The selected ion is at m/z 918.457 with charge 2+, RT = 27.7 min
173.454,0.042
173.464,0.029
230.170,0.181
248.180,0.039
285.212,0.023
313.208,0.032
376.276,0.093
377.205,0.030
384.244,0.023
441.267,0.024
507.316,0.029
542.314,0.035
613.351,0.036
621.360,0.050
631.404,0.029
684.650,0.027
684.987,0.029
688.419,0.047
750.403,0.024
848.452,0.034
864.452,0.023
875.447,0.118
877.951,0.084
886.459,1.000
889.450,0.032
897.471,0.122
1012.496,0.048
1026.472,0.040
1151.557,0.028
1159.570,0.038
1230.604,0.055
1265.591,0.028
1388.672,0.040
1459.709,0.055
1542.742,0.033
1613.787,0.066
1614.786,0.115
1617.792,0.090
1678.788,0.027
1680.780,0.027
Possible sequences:
  [+229.1629]-M[+15.9949]AGTAFDFENMK[+229.1629] - firm, 99%
Modifications: a TMT 6/10/11-plex tag on the N-terminus, oxidation on M1 and a TMT 6/10/11-plex tag on K12; Calculated monoisotopic mass: 1834.8999 Da; Share of listed intensity explained: 69%; Backbone bonds with an ion: 10 of 11; Source protein: Rab GDP dissociation inhibitor alpha (GDI1, P31150); Residues: 424-435; Protein's organism: Homo sapiens; Order not fixed by the main ion series: G3-T4
Fragment matches:
376.276	y1 +K[+229.1629]
507.316	y2 +M
621.360	y3 +N
750.403	y4 +E
897.471	y5 +F
1012.496	y6 +D
1159.570	y7 +F
1230.604	y8 +A
1388.672	y10 +GT
1459.709	y11 +A
377.205	b1 +[+229.1629]-M[+15.9949]
384.244	b2-CH4SO
441.267	b3-CH4SO
542.314	b4-CH4SO
613.351	b5-CH4SO
875.447	b7-CH4SO
1151.557	b9-CH4SO
886.459	precursor-CH4SO²⁺
230.170	cleaved tag

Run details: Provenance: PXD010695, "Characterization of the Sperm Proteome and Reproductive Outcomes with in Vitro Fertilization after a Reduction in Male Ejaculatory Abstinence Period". This one is from Homo sapiens. Conditions of this sample: material: sperm from semen; clinical group: normal. Digest: trypsin. Fragmentation was carried out by HCD, with Orbitrap Fusion as the instrument.